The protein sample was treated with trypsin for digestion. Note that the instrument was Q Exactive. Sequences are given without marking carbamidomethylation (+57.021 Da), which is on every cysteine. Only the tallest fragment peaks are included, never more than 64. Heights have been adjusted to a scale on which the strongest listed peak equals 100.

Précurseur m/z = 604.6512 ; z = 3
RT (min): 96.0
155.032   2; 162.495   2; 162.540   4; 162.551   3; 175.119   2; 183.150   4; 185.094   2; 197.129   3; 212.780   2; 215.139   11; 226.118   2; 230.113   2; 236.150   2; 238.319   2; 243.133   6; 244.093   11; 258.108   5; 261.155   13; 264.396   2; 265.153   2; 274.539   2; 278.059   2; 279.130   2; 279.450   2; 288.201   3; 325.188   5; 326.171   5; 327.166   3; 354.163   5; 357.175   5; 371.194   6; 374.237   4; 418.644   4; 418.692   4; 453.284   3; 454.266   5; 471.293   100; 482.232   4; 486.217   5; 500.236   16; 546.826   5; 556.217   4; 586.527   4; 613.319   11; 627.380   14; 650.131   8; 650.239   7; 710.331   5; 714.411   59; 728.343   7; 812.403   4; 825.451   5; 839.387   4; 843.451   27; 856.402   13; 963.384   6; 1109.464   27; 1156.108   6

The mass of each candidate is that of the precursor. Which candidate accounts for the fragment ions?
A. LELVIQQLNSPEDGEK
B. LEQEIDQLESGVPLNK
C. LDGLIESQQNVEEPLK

B - LEQEIDQLESGVPLNK.

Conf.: near certain, 99%
Peak annotations: 471.293 y(4), 714.411 y(7), 843.451 y(8), 500.236 b(4), 627.380 y(6), 261.155 y(2), 856.402 b(7), 244.093 int. DQ, 613.319 b(5), 215.139 a(2), 728.343 b(6), 371.194 b(3), 243.133 b(2), 454.266 y(4)-NH3, 258.108 int. EQ, 486.217 int. QEID, 825.451 y(8)-H2O, 354.163 b(3)-NH3, 325.188 int. PLN, 357.175 int. IDQ, 710.331 b(6)-H2O, 839.387 b(7)-NH3, 482.232 b(4)-H2O, 374.237 y(3), 453.284 y(4)-H2O, 197.129 int. VP, 236.150 y(4)(2+), 230.113 int. EQ-CO